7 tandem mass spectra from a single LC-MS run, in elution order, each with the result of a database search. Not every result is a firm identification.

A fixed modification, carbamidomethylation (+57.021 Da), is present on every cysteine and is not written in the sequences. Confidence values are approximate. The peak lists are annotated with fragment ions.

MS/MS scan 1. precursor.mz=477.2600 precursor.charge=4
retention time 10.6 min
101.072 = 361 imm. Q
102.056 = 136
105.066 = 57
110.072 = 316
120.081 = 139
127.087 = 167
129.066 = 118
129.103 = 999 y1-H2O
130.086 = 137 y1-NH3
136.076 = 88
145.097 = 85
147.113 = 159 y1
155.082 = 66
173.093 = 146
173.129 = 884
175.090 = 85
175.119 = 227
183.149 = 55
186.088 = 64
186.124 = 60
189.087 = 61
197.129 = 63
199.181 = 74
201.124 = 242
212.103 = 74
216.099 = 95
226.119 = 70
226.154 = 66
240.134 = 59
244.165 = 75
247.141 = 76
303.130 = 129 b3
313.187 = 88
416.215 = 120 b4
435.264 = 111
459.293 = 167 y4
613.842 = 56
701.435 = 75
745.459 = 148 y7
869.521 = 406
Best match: SSQLLSQ[Deamidated]DTSLTGKPSKK - likely, 75% / SSQLLSQDTSLTGKPSKK at M+1 - unlikely, 15%
Organism: Homo sapiens

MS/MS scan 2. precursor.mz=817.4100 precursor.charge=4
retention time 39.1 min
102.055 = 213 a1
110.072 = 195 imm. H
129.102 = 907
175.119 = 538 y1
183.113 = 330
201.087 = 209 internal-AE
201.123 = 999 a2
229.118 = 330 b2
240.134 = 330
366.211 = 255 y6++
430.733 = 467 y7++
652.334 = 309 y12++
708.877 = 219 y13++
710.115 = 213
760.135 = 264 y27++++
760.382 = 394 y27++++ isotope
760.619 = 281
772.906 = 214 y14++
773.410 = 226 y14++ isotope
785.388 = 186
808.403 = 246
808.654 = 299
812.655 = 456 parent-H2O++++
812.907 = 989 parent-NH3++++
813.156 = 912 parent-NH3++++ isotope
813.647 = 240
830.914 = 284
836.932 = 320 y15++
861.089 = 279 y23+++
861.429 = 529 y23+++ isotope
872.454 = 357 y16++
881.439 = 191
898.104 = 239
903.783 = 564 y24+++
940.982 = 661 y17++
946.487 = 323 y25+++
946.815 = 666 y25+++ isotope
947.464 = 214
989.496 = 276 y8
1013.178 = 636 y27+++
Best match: EVAEKQEATRQDHAQQLATAAEEREASLR at M+1 - probable, 90%
Mods: none
Organism: Homo sapiens

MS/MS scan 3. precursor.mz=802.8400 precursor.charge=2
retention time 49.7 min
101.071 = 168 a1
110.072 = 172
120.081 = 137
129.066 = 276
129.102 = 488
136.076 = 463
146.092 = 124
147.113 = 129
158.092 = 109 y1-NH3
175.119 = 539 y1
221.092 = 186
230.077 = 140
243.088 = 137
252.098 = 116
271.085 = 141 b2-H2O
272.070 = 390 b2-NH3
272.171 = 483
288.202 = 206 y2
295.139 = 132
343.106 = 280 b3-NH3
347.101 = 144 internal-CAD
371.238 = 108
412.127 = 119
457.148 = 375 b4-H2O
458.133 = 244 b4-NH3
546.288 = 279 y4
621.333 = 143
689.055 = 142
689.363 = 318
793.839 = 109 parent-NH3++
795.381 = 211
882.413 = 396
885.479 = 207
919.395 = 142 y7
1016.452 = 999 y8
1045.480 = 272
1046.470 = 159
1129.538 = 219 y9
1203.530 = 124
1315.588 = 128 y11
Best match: QCADLPEEDEELR at M+1 - probable, 85%
Mods: only the fixed ones
Organism: Homo sapiens

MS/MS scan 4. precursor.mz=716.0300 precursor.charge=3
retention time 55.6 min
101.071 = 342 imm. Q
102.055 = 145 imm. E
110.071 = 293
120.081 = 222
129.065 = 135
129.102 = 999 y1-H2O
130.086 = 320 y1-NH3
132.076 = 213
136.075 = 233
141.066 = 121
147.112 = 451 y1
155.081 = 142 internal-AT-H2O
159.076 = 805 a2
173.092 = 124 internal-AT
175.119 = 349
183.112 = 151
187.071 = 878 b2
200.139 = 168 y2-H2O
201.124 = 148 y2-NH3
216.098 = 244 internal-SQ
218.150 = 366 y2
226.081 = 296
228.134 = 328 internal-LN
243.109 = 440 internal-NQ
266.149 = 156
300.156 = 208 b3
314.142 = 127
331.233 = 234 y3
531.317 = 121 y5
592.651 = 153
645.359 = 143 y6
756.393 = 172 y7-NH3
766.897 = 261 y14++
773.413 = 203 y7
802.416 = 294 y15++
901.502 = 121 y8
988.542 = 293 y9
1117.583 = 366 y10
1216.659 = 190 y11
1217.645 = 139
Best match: DALNQATSQVESKQNAELAK at M+1 - likely, 75% / DALN[Deamidated]QATSQVESKQNAELAK - unlikely, 10% / DALNQ[Deamidated]ATSQVESKQNAELAK - unlikely, 5%
Organism: Homo sapiens

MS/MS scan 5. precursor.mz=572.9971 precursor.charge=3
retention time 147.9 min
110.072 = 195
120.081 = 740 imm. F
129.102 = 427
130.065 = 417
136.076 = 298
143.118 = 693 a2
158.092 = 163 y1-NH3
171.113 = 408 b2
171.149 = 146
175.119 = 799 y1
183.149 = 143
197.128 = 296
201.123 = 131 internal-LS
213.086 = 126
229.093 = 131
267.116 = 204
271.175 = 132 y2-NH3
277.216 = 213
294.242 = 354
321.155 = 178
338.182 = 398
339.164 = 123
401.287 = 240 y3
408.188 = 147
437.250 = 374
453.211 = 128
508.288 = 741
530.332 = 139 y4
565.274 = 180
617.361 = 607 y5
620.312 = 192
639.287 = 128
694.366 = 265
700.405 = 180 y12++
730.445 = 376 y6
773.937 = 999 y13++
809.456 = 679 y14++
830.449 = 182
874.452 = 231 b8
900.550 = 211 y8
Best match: VAFNRTQGLLSEILR - confident, 99%
Mods: none

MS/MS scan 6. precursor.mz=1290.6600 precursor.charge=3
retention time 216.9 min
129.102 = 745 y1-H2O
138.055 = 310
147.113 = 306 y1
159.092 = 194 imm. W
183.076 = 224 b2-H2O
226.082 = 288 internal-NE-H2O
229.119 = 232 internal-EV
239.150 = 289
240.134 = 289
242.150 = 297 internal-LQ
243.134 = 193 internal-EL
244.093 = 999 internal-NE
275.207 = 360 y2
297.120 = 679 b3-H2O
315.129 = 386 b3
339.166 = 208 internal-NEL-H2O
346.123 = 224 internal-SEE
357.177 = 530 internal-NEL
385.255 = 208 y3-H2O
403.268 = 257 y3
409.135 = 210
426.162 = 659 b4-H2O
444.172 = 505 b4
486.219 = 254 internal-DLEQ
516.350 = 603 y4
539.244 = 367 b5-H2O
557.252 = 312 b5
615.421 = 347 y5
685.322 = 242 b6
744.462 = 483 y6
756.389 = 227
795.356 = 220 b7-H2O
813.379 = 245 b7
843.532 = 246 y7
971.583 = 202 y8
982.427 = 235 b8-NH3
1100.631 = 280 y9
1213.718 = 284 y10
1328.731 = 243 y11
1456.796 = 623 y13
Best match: EANELQQWINEKEAALTSEEVGADLEQVEVLQKK at M+1 - probable, 85%
Mods: none
Organism: Homo sapiens

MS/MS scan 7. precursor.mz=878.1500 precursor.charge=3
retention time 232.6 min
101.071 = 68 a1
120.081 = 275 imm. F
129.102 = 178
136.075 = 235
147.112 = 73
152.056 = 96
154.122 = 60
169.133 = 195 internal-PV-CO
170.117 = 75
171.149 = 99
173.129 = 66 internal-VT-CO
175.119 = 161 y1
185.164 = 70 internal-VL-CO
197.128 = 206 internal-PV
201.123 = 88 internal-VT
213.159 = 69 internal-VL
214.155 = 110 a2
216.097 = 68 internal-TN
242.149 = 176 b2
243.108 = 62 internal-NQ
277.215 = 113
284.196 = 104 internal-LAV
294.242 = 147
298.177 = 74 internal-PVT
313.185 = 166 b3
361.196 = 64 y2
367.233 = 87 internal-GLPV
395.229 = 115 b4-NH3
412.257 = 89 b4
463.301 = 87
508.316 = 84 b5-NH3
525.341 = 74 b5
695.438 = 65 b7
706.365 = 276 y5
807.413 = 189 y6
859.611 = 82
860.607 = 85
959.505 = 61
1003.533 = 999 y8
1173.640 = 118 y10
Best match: QLAVLVAFSSVTNQGLPVTPTFWR at M+1 - probable, 90%
Mods: none
Organism: Homo sapiens

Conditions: Sample species: Homo sapiens. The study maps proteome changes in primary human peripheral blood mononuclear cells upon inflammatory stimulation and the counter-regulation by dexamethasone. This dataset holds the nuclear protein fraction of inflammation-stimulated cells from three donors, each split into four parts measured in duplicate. Conditions of this sample: material: peripheral blood mononuclear cells; treatment: inflammatory stimulation; extract: nuclear proteins; method: Q Exactive LC-MS/MS. The digest was prepared with trypsin. Spectra were acquired by HCD fragmentation.